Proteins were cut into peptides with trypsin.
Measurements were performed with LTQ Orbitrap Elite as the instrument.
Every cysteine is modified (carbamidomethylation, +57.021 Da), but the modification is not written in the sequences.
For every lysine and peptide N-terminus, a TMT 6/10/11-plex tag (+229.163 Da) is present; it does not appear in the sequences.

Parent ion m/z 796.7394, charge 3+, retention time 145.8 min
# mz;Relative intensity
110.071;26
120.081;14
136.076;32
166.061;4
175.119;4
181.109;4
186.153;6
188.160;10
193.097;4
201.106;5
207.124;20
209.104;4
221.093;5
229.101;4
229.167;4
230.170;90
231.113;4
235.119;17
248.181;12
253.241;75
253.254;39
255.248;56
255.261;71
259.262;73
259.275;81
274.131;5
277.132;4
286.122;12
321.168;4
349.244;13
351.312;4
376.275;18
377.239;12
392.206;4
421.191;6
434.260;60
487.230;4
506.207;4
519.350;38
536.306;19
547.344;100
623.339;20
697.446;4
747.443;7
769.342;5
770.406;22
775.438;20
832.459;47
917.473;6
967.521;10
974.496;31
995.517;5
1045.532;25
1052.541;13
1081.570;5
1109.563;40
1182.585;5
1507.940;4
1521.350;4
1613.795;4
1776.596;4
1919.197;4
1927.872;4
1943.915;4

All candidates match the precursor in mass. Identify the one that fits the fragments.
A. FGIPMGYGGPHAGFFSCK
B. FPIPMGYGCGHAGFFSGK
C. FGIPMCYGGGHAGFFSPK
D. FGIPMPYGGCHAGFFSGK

Final answer: A, FGIPMGYGGPHAGFFSCK. Matched b and y ions per candidate: 16 for A, 2 for B, 6 for C and 6 for D.

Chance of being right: 99%
Ion assignments: imm H 110.071; imm F 120.081; imm Y 136.076; internal HA-CO 181.109; internal GY-CO 193.097; internal PM-CO 201.106; internal PH-CO 207.124; internal HA 209.104; internal GY 221.093; internal PM 229.101; cleaved tag 230.170; internal PH 235.119; internal PMG 286.122; a1 349.244; y1 376.275; b1 377.239; b2 434.260; internal PMGYG 506.207; a3 519.350; y2 536.306; b3 547.344; y3 623.339; a5 747.443; y4 770.406; b5 775.438; b6 832.459; y5 917.473; a7 967.521; y6 974.496; b7 995.517; y7 1045.532; b8 1052.541; a9 1081.570; b9 1109.563; y8 1182.585